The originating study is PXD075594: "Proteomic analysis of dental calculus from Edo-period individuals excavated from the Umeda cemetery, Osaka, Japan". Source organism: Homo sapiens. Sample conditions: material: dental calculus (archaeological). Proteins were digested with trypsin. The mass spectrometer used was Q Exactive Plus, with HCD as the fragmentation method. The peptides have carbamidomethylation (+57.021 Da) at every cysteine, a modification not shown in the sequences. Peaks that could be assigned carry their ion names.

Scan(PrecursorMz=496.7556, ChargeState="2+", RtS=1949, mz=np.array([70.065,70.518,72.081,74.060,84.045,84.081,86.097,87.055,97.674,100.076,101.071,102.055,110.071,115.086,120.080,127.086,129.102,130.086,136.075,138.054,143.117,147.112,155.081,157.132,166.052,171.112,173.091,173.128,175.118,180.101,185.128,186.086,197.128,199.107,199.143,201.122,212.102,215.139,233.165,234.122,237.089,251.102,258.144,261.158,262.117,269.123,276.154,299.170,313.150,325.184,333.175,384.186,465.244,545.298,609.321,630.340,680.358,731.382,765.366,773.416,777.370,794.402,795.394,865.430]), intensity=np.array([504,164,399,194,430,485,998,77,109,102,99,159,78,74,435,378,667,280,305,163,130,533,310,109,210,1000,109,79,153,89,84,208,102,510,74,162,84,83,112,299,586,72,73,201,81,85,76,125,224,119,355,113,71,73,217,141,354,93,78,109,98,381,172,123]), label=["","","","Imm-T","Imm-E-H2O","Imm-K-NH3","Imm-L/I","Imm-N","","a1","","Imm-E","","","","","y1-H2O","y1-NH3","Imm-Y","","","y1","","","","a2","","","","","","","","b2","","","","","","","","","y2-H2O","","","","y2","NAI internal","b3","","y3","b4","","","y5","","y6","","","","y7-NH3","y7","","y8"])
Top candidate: (+26)-TANAIYGEK, 80%; anything else, 20%
Neutral mass: 991.497 Da